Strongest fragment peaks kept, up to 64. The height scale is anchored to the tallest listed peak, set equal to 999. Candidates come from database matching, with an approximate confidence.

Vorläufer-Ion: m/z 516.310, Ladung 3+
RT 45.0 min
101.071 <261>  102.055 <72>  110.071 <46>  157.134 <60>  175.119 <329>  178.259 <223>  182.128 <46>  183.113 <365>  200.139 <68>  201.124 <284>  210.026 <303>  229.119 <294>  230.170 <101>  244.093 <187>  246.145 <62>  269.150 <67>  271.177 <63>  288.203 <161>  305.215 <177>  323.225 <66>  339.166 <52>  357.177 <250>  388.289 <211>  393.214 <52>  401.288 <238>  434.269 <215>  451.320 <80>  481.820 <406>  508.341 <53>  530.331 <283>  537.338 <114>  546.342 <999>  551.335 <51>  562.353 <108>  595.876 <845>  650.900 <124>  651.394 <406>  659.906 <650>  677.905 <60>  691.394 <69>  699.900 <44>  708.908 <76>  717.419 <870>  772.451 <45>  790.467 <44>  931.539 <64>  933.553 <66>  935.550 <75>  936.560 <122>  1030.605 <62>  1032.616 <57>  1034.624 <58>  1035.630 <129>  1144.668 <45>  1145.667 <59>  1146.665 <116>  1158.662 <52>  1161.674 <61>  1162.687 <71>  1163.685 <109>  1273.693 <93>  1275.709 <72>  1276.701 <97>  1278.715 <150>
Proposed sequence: LDQVEK[+304.2071]ELLR
Confidence: 0.99
PTMs: a TMTpro tag on K6
Monoisotopic mass: 1545.9051 Da
Share of listed intensity explained: 67%
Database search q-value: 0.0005
From protein: ATP synthase peripheral stalk subunit OSCP, mitochondrial (Atp5po, Q9DB20)
Precursor neutral mass: 1545.908 Da
Residues the ladder does not order: none
Peaks accounted for:
y1 175.119
y2 288.203
y3 401.288
y4 530.331
y5^2+ 481.820
y6^2+ 546.342
y7^2+ 595.876
y8^2+ 659.906
y9^2+ 717.419
b2 229.119
b3 357.177
y2-NH3 271.177
y6-H2O^2+ 537.338
y8-H2O^2+ 650.900
y8-NH3^2+ 651.394
y9-NH3^2+ 708.908
b3-H2O 339.166
b9-H2O^2+ 677.905
a2 201.124
int DQ 244.093
int EK[+304.2071] 562.353
int EK[+304.2071]E 691.394
int VEK[+304.2071]E 790.467
Q immonium 101.071
E immonium 102.055
intact tag 305.215

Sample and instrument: Sample: Mus musculus. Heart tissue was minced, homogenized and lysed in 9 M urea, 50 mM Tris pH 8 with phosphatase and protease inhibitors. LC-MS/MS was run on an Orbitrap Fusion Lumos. The sample: material: heart. The protease here was trypsin. Run on Orbitrap Fusion Lumos, fragmented with HCD.